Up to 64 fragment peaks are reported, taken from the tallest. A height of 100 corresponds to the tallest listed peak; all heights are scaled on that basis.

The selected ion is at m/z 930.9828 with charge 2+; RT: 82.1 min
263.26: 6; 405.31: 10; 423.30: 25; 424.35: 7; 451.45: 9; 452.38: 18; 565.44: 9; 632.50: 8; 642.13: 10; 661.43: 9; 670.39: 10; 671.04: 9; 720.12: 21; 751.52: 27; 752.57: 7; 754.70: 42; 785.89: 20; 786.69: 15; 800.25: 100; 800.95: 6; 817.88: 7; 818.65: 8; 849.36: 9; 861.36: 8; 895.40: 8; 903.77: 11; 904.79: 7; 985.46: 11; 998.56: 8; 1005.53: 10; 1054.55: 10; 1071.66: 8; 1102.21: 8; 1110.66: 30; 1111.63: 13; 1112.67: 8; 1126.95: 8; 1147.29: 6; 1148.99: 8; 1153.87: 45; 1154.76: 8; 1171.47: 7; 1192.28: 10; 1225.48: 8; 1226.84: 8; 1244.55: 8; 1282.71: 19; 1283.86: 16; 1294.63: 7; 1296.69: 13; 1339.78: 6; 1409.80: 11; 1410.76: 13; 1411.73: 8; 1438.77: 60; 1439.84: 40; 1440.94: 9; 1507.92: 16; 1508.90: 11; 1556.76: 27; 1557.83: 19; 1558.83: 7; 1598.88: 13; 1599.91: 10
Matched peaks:
800.25 → b11++
1438.77 → b10
1153.87 → b7
1439.84 → b10 13C
1110.66 → y9
751.52 → b4
423.30 → y3
720.12 → b10++
1282.71 → b8
452.38 → b1
1283.86 → b8 13C
1598.88 → b11
1111.63 → y9 13C
1296.69 → y11
1409.80 → y12
1599.91 → b11 13C
1054.55 → b6
642.13 → b8++
405.31 → y3-H2O
565.44 → b2
1154.76 → b7 13C
752.57 → b4 13C
263.26 → y2
1339.78 → b9
Rank 1: (itraq8)-FLADRFVEGVC(cam)PF (confident, 99%)
Modifications: an iTRAQ 8-plex tag on the N-terminus and carbamidomethylation on C11
Molecular formula: C80[13C]7H129N20[15N]O22S
Explained intensity: 55%
Bond coverage: 9 of 12
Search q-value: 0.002
Protein match: Methionine--tRNA ligase, cytoplasmic (Mars1, D3Z941)
Position in protein: 397-409
Observed mass: 1859.951 Da
Order taken from the database: A3-D4, R5-F6, P12-F13

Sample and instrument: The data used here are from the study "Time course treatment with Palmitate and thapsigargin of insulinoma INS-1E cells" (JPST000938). The biological source of the sample is Rattus rattus. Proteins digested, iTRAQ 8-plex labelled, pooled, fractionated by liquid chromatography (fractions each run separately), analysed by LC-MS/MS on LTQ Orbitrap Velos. Conditions of this sample: material: INS-1E insulinoma cells; strain: INS-1E. Proteins were digested with trypsin. Note that the data were acquired on LTQ Orbitrap Velos with CID fragmentation. Fragment m/z values are accurate only to about 0.5.